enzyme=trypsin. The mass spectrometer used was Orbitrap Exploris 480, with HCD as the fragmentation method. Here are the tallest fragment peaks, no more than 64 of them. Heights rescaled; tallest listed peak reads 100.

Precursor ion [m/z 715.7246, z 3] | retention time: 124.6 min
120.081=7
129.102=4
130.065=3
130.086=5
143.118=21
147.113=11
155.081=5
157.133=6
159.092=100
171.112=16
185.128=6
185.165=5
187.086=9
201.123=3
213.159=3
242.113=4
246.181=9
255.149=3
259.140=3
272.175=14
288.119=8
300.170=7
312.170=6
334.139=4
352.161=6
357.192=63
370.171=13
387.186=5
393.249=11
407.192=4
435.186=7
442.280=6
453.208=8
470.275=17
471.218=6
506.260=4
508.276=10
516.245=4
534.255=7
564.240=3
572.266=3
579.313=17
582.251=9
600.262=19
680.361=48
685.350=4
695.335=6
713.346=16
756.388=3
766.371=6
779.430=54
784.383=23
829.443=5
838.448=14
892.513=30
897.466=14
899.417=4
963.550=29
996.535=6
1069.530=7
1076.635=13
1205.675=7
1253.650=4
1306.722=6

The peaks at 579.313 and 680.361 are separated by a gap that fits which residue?
Here the gap is 101.048, a match for threonine (T) with its residue mass of 101.048.

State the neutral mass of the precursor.
In daltons, 2144.152, from (m/z − 1.00728) × 3.

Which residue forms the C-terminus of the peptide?
Lysine (K).

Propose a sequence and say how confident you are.
AVWLPGSQTELAIVTADFVK, probability 0.99

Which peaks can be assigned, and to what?
| m/z | ion |
|---|---|
| 147.113 | y1 |
| 246.181 | y2 |
| 393.249 | y3 |
| 508.276 | y4 |
| 579.313 | y5 |
| 680.361 | y6 |
| 779.430 | y7 |
| 892.513 | y8 |
| 963.550 | y9 |
| 1076.635 | y10 |
| 1205.675 | y11 |
| 1306.722 | y12 |
| 838.448 | y16^2+ |
| 171.112 | b2 |
| 357.192 | b3 |
| 470.275 | b4 |
| 1069.530 | b10 |
| 1253.650 | b12 |
| 129.102 | y1-18 |
| 130.086 | y1-17 |
| 829.443 | y16-18^2+ |
| 143.118 | a2 |
| 442.280 | a4 |
| 155.081 | int(PG) |
| 157.133 | int(LA-28) |
| 185.128 | int(LA) |
| 185.165 | int(IV-28) |
| 201.123 | int(VT) |
| 213.159 | int(IV) |
| 242.113 | int(PGS) |
| 272.175 | int(WL-28) |
| 288.119 | int(TAD) |
| 300.170 | int(WL) |
| 334.139 | int(ADF) |
| 370.171 | int(PGSQ) |
| 387.186 | int(VTAD) |
| 435.186 | int(TADF) |
| 471.218 | int(PGSQT) |
| 600.262 | int(PGSQTE) |
| 120.081 | F immonium |
| 159.092 | W immonium |

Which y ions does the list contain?
y1, y2, y3, y4, y5, y6, y7, y8, y9, y10, y11, y12 and y16.

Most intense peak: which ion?
m/z 159.092 = W immonium; the immonium ion of tryptophan.

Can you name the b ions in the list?
b2, b3, b4, b10 and b12.